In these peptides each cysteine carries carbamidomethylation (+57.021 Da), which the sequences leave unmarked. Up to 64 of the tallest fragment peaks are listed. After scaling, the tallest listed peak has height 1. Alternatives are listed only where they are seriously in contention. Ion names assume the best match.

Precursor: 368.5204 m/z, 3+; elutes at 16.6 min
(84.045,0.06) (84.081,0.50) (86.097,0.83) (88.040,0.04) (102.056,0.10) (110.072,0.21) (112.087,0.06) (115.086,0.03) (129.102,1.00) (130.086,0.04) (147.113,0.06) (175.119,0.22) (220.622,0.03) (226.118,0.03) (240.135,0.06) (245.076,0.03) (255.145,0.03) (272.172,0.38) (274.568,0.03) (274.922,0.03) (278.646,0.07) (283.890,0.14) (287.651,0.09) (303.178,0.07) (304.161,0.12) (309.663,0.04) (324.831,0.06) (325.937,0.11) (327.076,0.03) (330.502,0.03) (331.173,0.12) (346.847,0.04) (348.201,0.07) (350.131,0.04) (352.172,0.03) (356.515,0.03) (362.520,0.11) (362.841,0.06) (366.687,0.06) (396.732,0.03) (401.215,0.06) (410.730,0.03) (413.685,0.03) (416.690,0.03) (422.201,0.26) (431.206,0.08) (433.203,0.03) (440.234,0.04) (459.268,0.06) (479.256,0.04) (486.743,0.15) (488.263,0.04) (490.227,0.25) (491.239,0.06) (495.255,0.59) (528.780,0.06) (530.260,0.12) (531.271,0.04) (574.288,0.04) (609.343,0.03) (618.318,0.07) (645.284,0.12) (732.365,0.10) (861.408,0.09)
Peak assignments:
mz,ion
84.045,imm(E-H2O)
84.081,imm(K-NH3)
88.040,imm(D)
102.056,imm(E)
112.087,imm(R-NH3)
175.119,y1
255.145,y2-NH3
272.172,y2
278.646,b5-H2O²⁺
287.651,b5²⁺
303.178,a3
331.173,b3
352.172,b6²⁺
362.520,precursor-H2O³⁺
362.841,precursor-NH3³⁺
401.215,y3
416.690,b7²⁺
422.201,y7-NH3²⁺
459.268,b4
530.260,y4
645.284,y5
Proposed peptide: RSSKDEEPR, probability 99%
Mods: none; Error: +2.4 ppm; Backbone bonds with an ion: 6 of 8; Protein: Formin-binding protein 1-like (FNBP1L, Q5T0N5); Protein positions: 57-65; Protein's organism: Homo sapiens; Measured neutral mass: 1102.539 Da; Residues the ladder does not order: R1-S3

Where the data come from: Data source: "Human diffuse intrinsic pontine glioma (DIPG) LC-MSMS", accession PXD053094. The sample material stems from Homo sapiens. Experimental condition: material: anti-Flag immunoprecipitate from whole-cell lysate; extract: Flag affinity pull-down, SDS-PAGE gel bands. Proteolysis was carried out with trypsin. These are HCD spectra acquired on Q Exactive HF.